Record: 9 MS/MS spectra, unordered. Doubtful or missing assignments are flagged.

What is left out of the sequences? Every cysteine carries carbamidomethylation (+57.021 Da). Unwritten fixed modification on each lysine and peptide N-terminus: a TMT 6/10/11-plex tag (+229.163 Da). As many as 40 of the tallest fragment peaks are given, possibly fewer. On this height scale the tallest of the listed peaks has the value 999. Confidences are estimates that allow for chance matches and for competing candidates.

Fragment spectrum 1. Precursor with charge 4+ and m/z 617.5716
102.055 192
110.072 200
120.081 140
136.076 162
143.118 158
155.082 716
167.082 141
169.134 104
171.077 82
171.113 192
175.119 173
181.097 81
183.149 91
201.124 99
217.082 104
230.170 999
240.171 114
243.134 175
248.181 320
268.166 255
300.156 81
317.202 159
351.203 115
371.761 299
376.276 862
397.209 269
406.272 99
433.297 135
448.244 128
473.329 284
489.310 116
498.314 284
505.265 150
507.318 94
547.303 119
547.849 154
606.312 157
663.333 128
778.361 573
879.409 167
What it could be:
  SMGTGDTPGLEVPSS(ph)PLRK (prob. 0.95)
Species: Homo sapiens
Stretches of unproven order: P8-V12, P13-S15, P16-R18
Assignments:
102.055  Imm-E
143.118  int GL-CO
155.082  int PG
171.113  int GL
217.082  int DT
230.170  whole tag
243.134  int LE
268.166  int PGL
300.156  int GLE
317.202  b_1
371.761  y_4++
376.276  y_1
397.209  int PGLE
406.272  y_5-H3PO4++
448.244  b_2
498.314  y_7-H3PO4++
505.265  b_3
547.303  y_7++
547.849  y_8-H3PO4++
606.312  b_4
663.333  b_5
778.361  b_6
879.409  b_7

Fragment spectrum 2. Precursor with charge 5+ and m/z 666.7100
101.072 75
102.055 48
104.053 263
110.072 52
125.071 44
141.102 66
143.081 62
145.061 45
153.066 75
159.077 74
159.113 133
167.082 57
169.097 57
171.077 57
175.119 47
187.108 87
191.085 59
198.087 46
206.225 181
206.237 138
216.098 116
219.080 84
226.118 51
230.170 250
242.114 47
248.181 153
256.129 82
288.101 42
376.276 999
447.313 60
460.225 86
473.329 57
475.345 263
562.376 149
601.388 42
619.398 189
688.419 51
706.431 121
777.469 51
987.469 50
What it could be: unknown

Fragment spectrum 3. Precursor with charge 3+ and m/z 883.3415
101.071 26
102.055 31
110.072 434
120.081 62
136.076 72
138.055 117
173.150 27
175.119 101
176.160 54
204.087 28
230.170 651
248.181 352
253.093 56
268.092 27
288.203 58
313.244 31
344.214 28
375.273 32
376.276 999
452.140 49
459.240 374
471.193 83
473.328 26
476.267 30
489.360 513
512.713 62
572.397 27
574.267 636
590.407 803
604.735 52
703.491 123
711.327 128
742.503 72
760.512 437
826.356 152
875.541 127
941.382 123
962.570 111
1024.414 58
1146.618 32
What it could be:
  GGDDHDDT(ph)S(ph)DS(ph)DSDGLTLK (prob. 0.85)
  GGDDHDDT(ph)S(ph)DSDS(ph)DGLTLK (prob. 0.10)
Species: Homo sapiens
Stretches of unproven order: G1-G2, T8-D12
Assignments, taking the likeliest candidate:
110.072  Imm-H
230.170  whole tag
253.093  int DH
344.214  b_2
376.276  y_1
459.240  b_3
471.193  b_7++
489.360  y_2
512.713  b_8-H3PO4++
572.397  y_3-H2O
574.267  b_4
590.407  y_3
703.491  y_4
711.327  b_5
742.503  y_5-H2O
760.512  y_5
826.356  b_6
875.541  y_6
941.382  b_7
962.570  y_7
1024.414  b_8-H3PO4
1146.618  y_9-H3PO4

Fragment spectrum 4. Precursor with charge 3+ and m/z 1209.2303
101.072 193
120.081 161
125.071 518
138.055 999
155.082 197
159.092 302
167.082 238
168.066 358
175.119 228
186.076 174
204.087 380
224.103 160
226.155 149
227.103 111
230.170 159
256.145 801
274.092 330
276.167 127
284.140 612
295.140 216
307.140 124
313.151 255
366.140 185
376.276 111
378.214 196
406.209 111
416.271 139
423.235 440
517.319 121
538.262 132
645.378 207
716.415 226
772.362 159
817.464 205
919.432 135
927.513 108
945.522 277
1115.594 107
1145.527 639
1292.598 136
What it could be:
  SVTQATQTS(ph)PGVPWPSQSANFPEFSFDFTR (prob. 0.75)
  SVTQATQT(ph)SPGVPWPSQSANFPEFSFDFTR (prob. 0.15)
  SVTQATQTSPGVPWPS(ph)QSANFPEFSFDFTR (prob. 0.05)
Species: Homo sapiens
Assignments, taking the likeliest candidate:
101.072  Imm-Q
120.081  Imm-F
159.092  Imm-W
175.119  y_1
230.170  whole tag
276.167  y_2
295.140  int PSQ-H2O
313.151  int PSQ
406.209  y_3-NH3
416.271  b_2
423.235  y_3
517.319  b_3
538.262  y_4
645.378  b_4
716.415  b_5
772.362  y_6
817.464  b_6
919.432  y_7
927.513  b_7-H2O
945.522  b_7
1115.594  b_9-H3PO4
1145.527  y_9
1292.598  y_10

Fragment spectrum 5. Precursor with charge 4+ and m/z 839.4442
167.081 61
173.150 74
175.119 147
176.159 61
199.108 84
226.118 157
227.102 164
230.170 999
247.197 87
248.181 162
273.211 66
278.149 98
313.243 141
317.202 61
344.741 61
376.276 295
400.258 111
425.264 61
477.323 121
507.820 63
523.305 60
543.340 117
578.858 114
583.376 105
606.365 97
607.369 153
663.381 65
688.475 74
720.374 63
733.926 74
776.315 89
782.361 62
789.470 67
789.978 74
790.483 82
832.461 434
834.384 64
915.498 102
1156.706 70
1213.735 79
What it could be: unidentified

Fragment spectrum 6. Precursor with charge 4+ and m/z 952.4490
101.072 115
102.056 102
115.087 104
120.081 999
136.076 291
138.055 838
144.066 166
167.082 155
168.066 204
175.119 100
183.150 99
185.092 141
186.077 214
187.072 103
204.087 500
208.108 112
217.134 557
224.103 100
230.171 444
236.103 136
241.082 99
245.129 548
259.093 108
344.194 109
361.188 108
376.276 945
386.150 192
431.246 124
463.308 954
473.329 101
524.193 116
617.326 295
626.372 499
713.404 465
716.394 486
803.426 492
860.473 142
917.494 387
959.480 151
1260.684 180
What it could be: none found

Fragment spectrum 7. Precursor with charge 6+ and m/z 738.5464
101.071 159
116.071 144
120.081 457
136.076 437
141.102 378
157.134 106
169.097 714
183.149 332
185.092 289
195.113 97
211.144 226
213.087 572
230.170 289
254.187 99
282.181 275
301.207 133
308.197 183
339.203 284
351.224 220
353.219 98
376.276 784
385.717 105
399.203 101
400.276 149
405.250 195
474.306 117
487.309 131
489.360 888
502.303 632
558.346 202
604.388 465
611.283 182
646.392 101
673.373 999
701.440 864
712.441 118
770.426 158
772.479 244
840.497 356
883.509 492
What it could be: no confident match

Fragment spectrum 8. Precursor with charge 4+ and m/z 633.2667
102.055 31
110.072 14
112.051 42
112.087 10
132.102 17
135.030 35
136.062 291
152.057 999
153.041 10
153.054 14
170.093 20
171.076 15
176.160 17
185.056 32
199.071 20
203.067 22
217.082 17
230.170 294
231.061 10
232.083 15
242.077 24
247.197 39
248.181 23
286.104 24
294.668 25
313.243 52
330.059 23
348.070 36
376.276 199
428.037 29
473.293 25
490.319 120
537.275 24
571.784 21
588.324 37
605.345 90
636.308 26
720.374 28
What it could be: unknown

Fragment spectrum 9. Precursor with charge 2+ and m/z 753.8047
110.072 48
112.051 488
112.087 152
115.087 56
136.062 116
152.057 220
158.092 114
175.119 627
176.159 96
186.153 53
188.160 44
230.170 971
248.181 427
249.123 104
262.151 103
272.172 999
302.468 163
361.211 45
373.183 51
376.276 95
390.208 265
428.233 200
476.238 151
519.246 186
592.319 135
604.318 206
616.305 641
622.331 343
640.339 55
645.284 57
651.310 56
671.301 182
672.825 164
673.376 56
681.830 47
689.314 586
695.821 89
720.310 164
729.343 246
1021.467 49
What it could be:
  CETS(ph)PPSS(ph)PR (prob. 0.75)
  CETS(ph)PPS(ph)SPR (prob. 0.10)
  CET(ph)SPPSS(ph)PR (prob. 0.05)
Assignments, taking the likeliest candidate:
112.087  Imm-R-NH3
158.092  y_1-NH3
175.119  y_1
230.170  whole tag
272.172  y_2
390.208  b_1
428.233  y_4-H3PO4
519.246  b_2
622.331  y_6-H3PO4
689.314  b_4-H3PO4
720.310  y_6

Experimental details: Sampled organism(s): Homo sapiens. The instrument used was Q Exactive.